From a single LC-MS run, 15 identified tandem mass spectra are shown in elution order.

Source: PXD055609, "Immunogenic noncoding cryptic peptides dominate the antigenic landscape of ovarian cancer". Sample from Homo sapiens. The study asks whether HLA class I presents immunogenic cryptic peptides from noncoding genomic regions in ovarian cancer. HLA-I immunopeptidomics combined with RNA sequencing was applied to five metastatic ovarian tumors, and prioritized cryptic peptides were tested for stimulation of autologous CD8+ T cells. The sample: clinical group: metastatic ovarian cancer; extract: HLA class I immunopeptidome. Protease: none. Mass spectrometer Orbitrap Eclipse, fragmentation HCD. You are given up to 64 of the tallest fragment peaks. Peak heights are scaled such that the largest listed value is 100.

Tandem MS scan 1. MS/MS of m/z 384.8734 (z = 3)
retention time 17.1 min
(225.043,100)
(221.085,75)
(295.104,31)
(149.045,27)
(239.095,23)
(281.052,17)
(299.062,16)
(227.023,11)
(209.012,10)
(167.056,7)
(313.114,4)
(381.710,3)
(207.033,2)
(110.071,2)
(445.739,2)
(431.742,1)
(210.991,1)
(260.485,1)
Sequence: RPSQRHQML (0.90)
Fragment ions: b6²⁺ (381.710), immonium H (110.071), b7²⁺ (445.739)

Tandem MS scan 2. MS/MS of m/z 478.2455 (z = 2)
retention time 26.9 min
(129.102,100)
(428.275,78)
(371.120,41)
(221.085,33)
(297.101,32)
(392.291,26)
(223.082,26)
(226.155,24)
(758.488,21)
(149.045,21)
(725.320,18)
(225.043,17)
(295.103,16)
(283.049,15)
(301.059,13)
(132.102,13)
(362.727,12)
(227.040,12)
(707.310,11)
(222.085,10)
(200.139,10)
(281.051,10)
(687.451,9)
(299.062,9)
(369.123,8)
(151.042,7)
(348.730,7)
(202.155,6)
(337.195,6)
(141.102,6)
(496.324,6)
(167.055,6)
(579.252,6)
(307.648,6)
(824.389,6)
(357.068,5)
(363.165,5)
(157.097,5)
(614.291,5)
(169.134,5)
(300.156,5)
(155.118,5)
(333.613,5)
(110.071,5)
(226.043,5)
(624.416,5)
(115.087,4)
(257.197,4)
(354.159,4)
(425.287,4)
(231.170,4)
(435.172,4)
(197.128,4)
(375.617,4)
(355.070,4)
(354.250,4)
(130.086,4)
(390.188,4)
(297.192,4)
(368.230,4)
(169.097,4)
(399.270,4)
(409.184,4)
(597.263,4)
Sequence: SPSHSTQVL (0.90)
Fragment ions: b7 (725.320), y1 (132.102), b7-H2O (707.310), b6-H2O (579.252), b8 (824.389), b7²⁺ (363.165), a2 (157.097), immonium H (110.071), b7-H2O²⁺ (354.159), y2 (231.170), b4 (409.184), b6 (597.263)

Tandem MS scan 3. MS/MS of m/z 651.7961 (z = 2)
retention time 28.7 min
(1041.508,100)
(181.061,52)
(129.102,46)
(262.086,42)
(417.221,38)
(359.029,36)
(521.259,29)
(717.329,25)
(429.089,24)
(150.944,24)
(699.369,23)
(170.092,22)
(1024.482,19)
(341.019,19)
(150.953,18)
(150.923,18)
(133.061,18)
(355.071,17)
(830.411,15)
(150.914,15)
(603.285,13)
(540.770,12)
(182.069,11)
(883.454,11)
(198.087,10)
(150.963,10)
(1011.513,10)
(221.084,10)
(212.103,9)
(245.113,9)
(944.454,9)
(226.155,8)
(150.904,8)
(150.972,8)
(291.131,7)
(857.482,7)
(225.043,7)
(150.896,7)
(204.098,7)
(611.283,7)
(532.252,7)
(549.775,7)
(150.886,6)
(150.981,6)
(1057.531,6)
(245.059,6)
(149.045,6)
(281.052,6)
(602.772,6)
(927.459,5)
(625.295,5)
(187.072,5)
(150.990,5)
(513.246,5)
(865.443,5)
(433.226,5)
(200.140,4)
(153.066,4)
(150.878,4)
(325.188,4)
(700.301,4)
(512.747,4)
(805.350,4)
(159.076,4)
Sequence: NM(ox)PNLNADQRN (0.99)
Fragment ions: y9 (1041.508), b2 (262.086), y3 (417.221), y9²⁺ (521.259), y6 (717.329), y9-NH3 (1024.482), y1 (133.061), y7 (830.411), y5 (603.285), b2-CH4SO (198.087), y8 (944.454), y4 (532.252), b2-NH3 (245.059), PNLNAD internal (625.295), y9-NH3²⁺ isotope (513.246), PNL internal (325.188), y9-NH3²⁺ (512.747)

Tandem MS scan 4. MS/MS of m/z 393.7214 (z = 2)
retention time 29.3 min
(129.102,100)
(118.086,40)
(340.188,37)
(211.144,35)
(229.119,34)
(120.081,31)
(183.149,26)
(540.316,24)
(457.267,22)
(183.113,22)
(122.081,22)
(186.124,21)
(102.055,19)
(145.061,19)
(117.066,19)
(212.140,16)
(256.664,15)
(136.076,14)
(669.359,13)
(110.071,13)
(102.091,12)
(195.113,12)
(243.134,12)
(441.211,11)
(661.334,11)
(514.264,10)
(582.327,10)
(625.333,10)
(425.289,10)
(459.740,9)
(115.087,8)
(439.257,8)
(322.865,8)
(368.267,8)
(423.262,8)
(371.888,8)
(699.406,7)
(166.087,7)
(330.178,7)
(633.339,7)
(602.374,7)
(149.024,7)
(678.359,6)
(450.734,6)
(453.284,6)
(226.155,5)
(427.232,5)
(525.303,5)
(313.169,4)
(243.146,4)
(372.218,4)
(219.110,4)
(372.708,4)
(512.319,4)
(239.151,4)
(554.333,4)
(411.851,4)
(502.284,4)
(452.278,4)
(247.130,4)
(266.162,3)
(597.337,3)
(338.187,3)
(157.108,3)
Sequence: SGGKPLEV (0.99)
Fragment ions: y1 (118.086), PLE internal (340.188), y2-H2O (229.119), b6 (540.316), y4 (457.267), immonium E (102.055), b2 (145.061), a2 (117.066), b7 (669.359), y4-H2O (439.257), y7 (699.406), b4 (330.178), b5 (427.232), GGK internal (243.146), a6 (512.319), y2 (247.130)

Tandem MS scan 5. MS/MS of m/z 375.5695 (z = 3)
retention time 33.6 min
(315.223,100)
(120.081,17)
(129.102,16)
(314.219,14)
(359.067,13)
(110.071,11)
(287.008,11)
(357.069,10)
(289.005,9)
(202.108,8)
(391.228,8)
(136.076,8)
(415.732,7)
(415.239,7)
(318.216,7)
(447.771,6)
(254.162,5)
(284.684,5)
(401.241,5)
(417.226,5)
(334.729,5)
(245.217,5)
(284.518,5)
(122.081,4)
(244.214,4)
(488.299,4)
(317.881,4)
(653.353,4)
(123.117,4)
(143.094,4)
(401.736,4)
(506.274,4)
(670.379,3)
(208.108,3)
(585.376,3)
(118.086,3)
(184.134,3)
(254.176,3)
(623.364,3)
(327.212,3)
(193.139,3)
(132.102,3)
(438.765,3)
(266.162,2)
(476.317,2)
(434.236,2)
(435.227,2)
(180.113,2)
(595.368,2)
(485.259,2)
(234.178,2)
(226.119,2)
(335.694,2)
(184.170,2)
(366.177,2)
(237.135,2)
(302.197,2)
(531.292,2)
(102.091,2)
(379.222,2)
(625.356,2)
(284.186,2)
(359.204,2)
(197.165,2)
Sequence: RPYVHKILV (0.90)
Fragment ions: immonium H (110.071), b6²⁺ (391.228), immonium Y (136.076), b7²⁺ (447.771), b2 (254.162), b3 (417.226), b5 (653.353), y1 (118.086), b7-H2O²⁺ (438.765), b2-NH3 (237.135), a5 (625.356)

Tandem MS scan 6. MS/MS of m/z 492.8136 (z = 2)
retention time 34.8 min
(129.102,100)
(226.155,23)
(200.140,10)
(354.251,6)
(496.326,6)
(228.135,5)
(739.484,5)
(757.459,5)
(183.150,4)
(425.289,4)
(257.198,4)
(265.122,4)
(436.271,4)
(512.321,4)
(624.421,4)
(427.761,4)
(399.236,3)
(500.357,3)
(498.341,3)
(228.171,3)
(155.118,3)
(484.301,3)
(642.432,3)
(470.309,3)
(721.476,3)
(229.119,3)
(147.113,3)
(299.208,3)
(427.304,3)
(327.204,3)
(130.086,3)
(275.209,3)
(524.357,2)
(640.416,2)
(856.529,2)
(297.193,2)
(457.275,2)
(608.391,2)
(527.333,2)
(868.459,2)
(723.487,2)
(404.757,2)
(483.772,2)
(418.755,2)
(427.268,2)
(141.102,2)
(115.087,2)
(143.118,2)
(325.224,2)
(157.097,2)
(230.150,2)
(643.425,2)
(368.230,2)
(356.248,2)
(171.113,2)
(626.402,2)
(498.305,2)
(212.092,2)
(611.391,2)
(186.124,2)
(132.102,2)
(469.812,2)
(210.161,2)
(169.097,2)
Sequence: KVNGKVLNL (0.90)
Fragment ions: y2-H2O (228.135), b7 (739.484), y7 (757.459), b4 (399.236), b2 (228.171), prec-NH3²⁺ (484.301), b7-H2O (721.476), y2-NH3 (229.119), y8 (856.529), b6-H2O (608.391), b5 (527.333), b8-NH3²⁺ (418.755), b8²⁺ (427.268), b6 (626.402), y1 (132.102), b2-H2O (210.161)

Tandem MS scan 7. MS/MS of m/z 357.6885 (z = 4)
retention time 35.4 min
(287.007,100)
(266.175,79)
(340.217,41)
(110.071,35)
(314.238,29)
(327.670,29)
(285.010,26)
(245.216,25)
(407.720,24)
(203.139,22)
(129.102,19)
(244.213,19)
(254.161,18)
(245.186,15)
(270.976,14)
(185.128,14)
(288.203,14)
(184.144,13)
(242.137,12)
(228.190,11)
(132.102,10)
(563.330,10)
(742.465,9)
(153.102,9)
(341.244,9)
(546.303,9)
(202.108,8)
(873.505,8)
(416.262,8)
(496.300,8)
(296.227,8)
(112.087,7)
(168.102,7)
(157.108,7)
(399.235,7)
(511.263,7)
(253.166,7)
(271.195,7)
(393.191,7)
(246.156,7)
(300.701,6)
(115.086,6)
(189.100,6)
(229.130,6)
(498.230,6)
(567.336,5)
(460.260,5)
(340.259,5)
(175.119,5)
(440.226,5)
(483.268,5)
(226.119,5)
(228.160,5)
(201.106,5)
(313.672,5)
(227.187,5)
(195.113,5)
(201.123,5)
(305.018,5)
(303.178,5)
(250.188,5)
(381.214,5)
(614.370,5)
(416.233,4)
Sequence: RPEDRMFHIRA (0.90)
Fragment ions: immonium H (110.071), b5²⁺ (327.670), b2 (254.161), y4 (496.300), immonium R-NH3 (112.087), b6²⁺ (393.191), y2 (246.156), y2-NH3 (229.130), b4 (498.230), y5-NH3²⁺ (313.672)
Probable second peptide in the scan: GPREAFRQL (3+), giving y1 (132.102), y3 (416.262), b4 (440.226), b5 (511.263), y4 (563.330)

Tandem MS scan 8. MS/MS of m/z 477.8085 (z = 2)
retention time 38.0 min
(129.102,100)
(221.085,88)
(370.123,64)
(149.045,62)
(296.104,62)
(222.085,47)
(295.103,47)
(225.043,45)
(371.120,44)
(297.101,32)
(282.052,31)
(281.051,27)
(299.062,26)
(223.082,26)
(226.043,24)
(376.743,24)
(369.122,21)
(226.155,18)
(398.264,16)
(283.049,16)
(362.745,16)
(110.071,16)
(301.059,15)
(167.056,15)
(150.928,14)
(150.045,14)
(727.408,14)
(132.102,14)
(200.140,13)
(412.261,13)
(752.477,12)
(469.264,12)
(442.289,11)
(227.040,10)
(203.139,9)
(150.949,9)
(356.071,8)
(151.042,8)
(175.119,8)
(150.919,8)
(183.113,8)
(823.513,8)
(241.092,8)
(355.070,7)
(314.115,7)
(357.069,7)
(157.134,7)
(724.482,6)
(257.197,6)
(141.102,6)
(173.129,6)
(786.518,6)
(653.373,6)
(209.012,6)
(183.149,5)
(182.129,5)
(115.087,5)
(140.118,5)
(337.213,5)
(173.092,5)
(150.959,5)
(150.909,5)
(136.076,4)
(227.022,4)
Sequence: APKRVSLAL (0.90)
Fragment ions: b7²⁺ (376.743), y1 (132.102), b8²⁺ (412.261), b7 (752.477), y8²⁺ (442.289), y2 (203.139), b8 (823.513), a7 (724.482), a2 (141.102), y7 (786.518)

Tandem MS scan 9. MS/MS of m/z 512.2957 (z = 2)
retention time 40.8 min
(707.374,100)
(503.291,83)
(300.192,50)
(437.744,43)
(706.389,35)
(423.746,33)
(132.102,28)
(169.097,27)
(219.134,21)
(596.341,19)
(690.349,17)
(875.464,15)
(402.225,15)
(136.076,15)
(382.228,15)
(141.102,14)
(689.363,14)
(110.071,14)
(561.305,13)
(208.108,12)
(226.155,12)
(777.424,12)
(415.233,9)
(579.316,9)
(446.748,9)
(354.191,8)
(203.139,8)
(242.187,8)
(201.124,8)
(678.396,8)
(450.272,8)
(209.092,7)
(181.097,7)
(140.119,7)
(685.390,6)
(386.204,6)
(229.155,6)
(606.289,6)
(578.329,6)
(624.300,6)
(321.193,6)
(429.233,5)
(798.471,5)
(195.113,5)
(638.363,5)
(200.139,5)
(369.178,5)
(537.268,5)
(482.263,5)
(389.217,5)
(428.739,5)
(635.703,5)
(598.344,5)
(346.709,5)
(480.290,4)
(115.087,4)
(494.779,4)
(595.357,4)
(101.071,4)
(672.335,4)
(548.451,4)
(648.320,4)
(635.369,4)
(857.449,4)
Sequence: QPLKEQPAL (0.99)
Fragment ions: b6-NH3 (707.374), prec-H2O²⁺ (503.291), y3 (300.192), b8-H2O²⁺ (437.744), b6-H2O (706.389), y1 (132.102), PA internal (169.097), b5 (596.341), b8-NH3 (875.464), b7-H2O²⁺ (402.225), PA-CO internal (141.102), b2-H2O (208.108), b5-NH3 (579.316), b8²⁺ (446.748), b6-NH3²⁺ (354.191), y2 (203.139), LK internal (242.187), b4-NH3 (450.272), b2-NH3 (209.092), y6 (685.390), KEQ internal (386.204), b5-H2O (578.329), b3-H2O (321.193), y7 (798.471), a1 (101.071)

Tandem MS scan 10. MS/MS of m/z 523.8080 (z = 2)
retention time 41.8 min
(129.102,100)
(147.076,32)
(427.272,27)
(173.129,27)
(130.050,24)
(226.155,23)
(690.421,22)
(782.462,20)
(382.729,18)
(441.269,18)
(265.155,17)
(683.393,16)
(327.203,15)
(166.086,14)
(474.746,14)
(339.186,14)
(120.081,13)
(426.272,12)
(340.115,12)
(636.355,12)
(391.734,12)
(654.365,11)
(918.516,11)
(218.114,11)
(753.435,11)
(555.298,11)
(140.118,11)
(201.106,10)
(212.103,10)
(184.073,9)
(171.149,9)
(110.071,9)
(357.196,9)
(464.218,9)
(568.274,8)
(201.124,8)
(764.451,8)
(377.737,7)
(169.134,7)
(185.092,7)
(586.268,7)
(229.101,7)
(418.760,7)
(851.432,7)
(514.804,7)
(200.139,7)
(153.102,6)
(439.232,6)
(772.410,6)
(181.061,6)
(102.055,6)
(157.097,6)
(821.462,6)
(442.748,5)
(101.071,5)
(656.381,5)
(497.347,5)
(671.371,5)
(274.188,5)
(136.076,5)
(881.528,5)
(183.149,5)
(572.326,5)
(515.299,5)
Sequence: KPMPTKVVF (0.99)
Fragment ions: b2 (226.155), y6 (690.421), b7 (782.462), b7-H2O²⁺ (382.729), b8²⁺ (441.269), y2 (265.155), b6 (683.393), PTK internal (327.203), y1 (166.086), b3-H2O (339.186), immonium F (120.081), PTKV internal (426.272), b7²⁺ (391.734), PMPTKV internal (654.365), y8 (918.516), b5 (555.298), b3 (357.196), b7-H2O (764.451), prec-H2O²⁺ (514.804), y7 (821.462), b8 (881.528), prec-NH3²⁺ (515.299)

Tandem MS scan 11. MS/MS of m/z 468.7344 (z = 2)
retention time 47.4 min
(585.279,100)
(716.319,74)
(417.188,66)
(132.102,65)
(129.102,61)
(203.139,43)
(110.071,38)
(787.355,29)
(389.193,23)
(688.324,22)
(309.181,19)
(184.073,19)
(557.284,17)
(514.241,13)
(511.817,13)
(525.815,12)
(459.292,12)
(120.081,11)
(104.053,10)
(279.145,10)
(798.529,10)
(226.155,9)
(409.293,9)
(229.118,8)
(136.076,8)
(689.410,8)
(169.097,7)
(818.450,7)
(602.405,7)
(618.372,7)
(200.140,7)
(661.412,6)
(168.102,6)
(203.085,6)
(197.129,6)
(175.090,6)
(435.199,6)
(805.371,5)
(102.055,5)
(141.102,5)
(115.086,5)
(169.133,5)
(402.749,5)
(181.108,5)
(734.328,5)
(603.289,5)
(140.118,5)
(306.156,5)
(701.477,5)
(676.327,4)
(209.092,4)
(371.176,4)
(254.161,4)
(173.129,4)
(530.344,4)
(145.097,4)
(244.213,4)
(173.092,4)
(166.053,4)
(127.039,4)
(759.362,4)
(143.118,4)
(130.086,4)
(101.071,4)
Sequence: EPAHPAMAL (0.99)
Fragment ions: b6-H2O (585.279), b7-H2O (716.319), b4-H2O (417.188), y1 (132.102), y2 (203.139), immonium H (110.071), b8-H2O (787.355), b5-H2O (514.241), immonium M (104.053), PA internal (169.097), AM internal (203.085), AM-CO internal (175.090), b4 (435.199), b8 (805.371), a1 (102.055), PA-CO internal (141.102), b7 (734.328), b6 (603.289), PAH internal (306.156), b2-H2O (209.092), PAMA internal (371.176)

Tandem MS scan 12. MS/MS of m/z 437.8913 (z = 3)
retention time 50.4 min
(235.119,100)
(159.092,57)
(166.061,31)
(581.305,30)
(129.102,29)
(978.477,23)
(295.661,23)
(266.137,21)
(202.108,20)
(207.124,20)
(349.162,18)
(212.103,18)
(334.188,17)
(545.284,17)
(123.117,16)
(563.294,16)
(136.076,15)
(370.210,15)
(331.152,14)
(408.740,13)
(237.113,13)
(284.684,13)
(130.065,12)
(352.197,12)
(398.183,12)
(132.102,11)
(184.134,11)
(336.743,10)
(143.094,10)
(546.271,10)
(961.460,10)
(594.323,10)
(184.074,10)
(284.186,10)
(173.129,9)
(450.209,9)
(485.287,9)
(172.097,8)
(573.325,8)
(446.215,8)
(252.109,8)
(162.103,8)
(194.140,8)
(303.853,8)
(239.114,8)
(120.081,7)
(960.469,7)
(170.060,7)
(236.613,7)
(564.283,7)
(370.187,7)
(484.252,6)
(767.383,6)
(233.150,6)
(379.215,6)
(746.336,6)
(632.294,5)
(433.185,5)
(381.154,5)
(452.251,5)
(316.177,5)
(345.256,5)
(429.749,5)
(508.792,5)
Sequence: VPHPNWPNHTL (0.99)
Fragment ions: immonium W (159.092), y5 (581.305), y8 (978.477), HPN internal (349.162), b3 (334.188), b5 (545.284), y5-H2O (563.294), y3 (370.210), y3-H2O (352.197), PNW internal (398.183), y1 (132.102), y8-NH3 (961.460), PNHT internal (450.209), PHPN internal (446.215), y8-H2O (960.469), y5-NH3 (564.283), y4 (484.252), y6 (767.383), y2 (233.150), PNWPNH internal (746.336), PHPNW internal (632.294), b3-H2O (316.177)

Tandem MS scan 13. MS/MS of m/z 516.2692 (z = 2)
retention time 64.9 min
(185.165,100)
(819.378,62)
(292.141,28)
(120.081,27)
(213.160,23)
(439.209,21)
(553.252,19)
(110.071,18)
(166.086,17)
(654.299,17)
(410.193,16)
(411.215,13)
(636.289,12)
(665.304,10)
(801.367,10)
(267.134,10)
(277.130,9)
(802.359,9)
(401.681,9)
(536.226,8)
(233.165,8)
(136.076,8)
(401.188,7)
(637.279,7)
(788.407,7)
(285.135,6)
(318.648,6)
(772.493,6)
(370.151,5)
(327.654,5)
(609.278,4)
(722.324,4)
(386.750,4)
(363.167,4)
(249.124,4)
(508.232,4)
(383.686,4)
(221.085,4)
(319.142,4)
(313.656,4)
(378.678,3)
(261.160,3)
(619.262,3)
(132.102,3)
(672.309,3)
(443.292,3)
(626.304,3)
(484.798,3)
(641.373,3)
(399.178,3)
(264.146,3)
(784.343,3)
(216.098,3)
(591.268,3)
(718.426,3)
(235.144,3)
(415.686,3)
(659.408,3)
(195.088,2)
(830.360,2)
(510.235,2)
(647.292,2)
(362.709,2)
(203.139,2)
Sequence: VLPGHFNTF (0.99)
Fragment ions: a2 (185.165), y7 (819.378), PGH internal (292.141), immonium F (120.081), b2 (213.160), PGHF internal (439.209), PGHFN internal (553.252), immonium H (110.071), y1 (166.086), PGHFNT internal (654.299), y7²⁺ (410.193), y5 (665.304), y7-H2O (801.367), y2 (267.134), y7-NH3 (802.359), y7-NH3²⁺ (401.681), y7-H2O²⁺ (401.188), HF internal (285.135), y6 (722.324), y3-H2O (363.167), y2-H2O (249.124), HFN internal (399.178), NT internal (216.098), GH internal (195.088), y4-H2O (510.235), y5-H2O (647.292)

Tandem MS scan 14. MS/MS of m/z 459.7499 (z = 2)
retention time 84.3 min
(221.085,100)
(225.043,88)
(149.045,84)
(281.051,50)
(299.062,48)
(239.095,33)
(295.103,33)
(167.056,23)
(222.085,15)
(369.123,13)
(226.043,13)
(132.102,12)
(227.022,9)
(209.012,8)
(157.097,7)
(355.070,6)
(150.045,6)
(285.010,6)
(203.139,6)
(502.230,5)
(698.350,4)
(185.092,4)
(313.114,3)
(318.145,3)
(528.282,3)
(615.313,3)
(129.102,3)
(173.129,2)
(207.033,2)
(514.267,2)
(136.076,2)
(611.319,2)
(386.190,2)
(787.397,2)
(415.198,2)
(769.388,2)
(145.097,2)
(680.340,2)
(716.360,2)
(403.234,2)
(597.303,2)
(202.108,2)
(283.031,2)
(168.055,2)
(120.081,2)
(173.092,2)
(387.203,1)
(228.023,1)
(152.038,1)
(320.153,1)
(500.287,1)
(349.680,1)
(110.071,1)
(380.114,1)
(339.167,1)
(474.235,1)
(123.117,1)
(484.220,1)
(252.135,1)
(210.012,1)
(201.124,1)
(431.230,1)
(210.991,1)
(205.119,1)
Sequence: SPPGYLTAL (0.90)
Fragment ions: y1 (132.102), a2 (157.097), y2 (203.139), b5 (502.230), b7-H2O (698.350), b2 (185.092), b6 (615.313), immonium Y (136.076), b8 (787.397), b8-H2O (769.388), b7 (716.360), b6-H2O (597.303), b4 (339.167), a5 (474.235), b5-H2O (484.220)

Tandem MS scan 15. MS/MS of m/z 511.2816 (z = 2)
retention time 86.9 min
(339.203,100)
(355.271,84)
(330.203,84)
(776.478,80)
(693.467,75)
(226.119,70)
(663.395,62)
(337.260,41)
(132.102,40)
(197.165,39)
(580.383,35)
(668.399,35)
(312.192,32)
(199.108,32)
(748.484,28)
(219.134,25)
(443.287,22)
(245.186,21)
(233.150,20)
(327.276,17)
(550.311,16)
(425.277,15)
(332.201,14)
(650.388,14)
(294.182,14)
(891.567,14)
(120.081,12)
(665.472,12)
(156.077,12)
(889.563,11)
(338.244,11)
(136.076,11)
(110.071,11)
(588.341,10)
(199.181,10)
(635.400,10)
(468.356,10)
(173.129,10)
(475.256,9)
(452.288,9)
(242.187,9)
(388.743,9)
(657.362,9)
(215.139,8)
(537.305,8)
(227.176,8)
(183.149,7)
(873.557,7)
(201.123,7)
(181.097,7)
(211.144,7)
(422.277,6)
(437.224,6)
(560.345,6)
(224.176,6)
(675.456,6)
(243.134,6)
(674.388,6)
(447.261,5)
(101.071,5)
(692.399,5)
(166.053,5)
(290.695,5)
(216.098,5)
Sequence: LPTLYSQSL (0.90)
Fragment ions: y1 (132.102), b3 (312.192), y2 (219.134), b4 (425.277), b3-H2O (294.182), immonium Y (136.076), b5 (588.341), b6-H2O (657.362), a2 (183.149), y2-H2O (201.123), b2 (211.144), a5 (560.345), immonium Q (101.071)